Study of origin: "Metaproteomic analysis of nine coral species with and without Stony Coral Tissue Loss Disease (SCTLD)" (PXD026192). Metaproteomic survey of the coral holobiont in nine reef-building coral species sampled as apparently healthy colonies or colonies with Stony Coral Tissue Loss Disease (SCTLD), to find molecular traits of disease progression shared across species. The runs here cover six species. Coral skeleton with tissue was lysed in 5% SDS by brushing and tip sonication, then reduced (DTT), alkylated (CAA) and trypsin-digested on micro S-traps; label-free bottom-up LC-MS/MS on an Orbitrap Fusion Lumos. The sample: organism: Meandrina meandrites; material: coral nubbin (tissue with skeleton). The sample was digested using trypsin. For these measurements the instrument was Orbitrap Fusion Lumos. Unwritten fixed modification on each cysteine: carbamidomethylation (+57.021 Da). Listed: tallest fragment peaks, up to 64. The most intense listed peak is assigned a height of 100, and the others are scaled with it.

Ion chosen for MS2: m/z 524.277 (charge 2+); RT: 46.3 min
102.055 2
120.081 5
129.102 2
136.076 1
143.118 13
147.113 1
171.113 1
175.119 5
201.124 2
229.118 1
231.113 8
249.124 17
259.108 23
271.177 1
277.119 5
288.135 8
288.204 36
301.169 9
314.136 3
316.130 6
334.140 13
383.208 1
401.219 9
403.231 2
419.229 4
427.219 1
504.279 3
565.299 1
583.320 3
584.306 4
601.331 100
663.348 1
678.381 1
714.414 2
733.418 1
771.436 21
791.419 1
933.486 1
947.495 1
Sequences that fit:
1. EFGIPTDLR, probability 0.99
Formula: C47H74N12O15 | Intensity explained: 86% | Cleavages seen: 7 of 8 | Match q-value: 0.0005
Identified fragments:
601.331 → y5
288.204 → y2
259.108 → b2-H2O
771.436 → y7
249.124 → a2
334.140 → b3
143.118 → int(GI-CO)
301.169 → y5²⁺
316.130 → b3-H2O
175.119 → y1
277.119 → b2
120.081 → imm F
584.306 → y5-NH3
504.279 → y4
314.136 → int(PTD)
583.320 → y5-H2O
714.414 → y6
201.124 → int(DL-CO)
403.231 → y3
102.055 → a1
171.113 → int(GI)
427.219 → int(IPTD)
271.177 → y2-NH3
229.118 → int(DL)